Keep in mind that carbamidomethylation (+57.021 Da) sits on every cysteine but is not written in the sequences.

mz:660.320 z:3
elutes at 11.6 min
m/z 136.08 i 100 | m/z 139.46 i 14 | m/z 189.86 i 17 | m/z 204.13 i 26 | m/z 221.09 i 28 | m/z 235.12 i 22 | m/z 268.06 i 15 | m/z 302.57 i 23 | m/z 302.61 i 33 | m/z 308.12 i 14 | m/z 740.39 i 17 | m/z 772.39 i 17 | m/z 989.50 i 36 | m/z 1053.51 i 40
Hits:
1) YGTNPHQKPASAFM(+15.99)TQGK	0.60
Fragment annotation:
ion	m/z
immonium Y	136.08
y10	1053.51
b2	221.09
y2	204.13
int PH	235.12
y14++	772.39
y14-CH4SO++	740.39

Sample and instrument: Sampled organism(s): Aspergillus brasiliensis CBS 101740. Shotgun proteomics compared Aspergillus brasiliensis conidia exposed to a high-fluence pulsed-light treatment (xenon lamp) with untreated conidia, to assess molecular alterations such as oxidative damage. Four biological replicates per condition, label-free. The sample: strain: CBS 101740; material: conidia; treatment: untreated control; dose: 0 J/cm2. For digestion, trypsin was used. Acquisition instrument: Q Exactive HF.